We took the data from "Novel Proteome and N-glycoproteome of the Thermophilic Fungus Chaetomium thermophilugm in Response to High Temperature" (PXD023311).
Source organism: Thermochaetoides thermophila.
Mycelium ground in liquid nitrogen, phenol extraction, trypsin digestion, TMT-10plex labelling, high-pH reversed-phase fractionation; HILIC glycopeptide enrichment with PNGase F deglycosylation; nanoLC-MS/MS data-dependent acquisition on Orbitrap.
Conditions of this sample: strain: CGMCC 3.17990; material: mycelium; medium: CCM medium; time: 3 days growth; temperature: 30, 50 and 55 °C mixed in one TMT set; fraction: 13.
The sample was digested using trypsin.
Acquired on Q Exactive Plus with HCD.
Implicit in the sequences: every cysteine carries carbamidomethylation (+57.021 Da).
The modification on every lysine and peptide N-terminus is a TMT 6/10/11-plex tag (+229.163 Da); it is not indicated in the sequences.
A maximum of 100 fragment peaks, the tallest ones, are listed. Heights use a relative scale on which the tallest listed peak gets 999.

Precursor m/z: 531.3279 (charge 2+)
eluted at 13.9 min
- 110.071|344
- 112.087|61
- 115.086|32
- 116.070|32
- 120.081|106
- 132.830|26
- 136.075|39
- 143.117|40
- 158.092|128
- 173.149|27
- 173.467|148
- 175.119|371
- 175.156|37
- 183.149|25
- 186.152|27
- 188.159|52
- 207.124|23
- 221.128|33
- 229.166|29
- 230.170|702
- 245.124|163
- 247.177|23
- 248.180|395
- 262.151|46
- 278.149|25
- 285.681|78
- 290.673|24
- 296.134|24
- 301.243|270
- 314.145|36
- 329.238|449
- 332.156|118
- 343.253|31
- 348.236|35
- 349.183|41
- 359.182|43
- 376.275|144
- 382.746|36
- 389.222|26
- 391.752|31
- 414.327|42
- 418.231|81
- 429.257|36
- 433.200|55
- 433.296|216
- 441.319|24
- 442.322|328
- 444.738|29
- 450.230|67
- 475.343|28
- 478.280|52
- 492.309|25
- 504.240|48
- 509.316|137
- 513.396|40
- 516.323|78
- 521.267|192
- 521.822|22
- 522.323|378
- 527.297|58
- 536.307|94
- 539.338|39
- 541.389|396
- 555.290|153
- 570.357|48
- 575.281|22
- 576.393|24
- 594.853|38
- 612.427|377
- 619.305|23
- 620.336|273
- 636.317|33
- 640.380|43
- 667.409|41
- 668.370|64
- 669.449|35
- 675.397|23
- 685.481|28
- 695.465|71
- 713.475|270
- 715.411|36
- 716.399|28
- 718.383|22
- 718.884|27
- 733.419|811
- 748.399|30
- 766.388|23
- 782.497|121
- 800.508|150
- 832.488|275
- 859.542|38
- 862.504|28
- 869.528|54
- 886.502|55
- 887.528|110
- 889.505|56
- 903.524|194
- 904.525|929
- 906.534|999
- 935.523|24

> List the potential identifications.
VLVATSSR [99%]

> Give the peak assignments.
112.087 is immonium R-NH3, 158.092 is y1-NH3+, 175.119 is y1+, 230.170 is whole tag, 245.124 is y2-NH3+, 262.151 is y2+, 301.243 is a1+, 329.238 is b1+, 332.156 is y3-NH3+, 349.183 is y3+, 414.327 is a2+, 433.200 is y4-NH3+, 442.322 is b2+, 450.230 is y4+, 504.240 is y5-NH3+, 513.396 is a3+, 521.267 is y5+, 522.323 is prec-H2O++, 541.389 is b3+, 612.427 is b4+, 620.336 is y6+, 685.481 is a5+, 695.465 is b5-H2O+, 713.475 is b5+, 715.411 is y7-H2O+, 716.399 is y7-NH3+, 733.419 is y7+, 782.497 is b6-H2O+, 800.508 is b6+, 869.528 is b7-H2O+

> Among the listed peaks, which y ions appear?
y1, y2, y3, y4, y5, y6 and y7.

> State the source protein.
Putative vacuolar protein sorting-associated protein (CTHT_0023300, G0S4R9, Chaetomium thermophilum), residues 203 to 210.